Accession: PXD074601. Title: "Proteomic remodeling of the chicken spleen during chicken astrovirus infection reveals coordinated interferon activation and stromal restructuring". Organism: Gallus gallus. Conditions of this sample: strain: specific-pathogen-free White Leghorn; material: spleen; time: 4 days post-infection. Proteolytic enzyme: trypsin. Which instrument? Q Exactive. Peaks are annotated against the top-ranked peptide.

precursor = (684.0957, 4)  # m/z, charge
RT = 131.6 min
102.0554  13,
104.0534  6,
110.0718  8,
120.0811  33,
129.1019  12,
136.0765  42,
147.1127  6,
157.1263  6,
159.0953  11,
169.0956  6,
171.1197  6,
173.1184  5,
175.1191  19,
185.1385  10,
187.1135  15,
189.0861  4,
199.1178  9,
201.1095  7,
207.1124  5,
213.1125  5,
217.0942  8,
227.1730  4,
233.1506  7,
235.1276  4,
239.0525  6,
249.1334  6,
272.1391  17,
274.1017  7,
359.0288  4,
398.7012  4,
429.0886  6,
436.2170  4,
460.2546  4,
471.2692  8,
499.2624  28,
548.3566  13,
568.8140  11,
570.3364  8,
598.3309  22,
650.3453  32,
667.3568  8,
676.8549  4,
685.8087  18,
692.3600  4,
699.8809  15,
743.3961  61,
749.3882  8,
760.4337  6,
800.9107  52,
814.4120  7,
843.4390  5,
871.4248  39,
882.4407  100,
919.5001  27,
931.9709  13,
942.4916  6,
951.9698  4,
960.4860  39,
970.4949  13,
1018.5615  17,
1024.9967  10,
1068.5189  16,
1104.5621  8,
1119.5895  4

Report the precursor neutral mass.
Multiplying (m/z − 1.00728) by 4 gives a neutral mass of 2732.354 Da.

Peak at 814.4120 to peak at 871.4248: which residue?
The spacing of 57.0128 matches glycine (G), whose residue mass is 57.0215.

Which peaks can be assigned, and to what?
y1 +R	175.1191
y4 +LLF	548.3566
y6 +PD	760.4337
y9++ +YGR	568.8140
y10++ +Y	650.3453
y11++ +V	699.8809
y12++ +S	743.3961
y13++ +D	800.9107
y14++ +Y	882.4407
y15++ +V	931.9709
y16++ +G	960.4860
y18++ +SE	1068.5189
b5	499.2624
b6 +V	598.3309
b8 +SE	814.4120
b9 +G	871.4248
b9++	436.2170
b10 +V	970.4949
y9-NH3	1119.5895
y16-NH3++	951.9698
b7-H2O	667.3568
b8-H2O++	398.7012
a5	471.2692
a6	570.3364
int. SEG	274.1017
immonium E	102.0554
immonium F	120.0811
immonium Y	136.0765

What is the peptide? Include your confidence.
1. RN(deam)GAVVSEGVYDSVYYGRPDLLFR (98%)

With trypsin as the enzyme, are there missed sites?
1 missed: after R1.

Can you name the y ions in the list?
y1, y4, y6, y9, y10, y11, y12, y13, y14, y15, y16 and y18.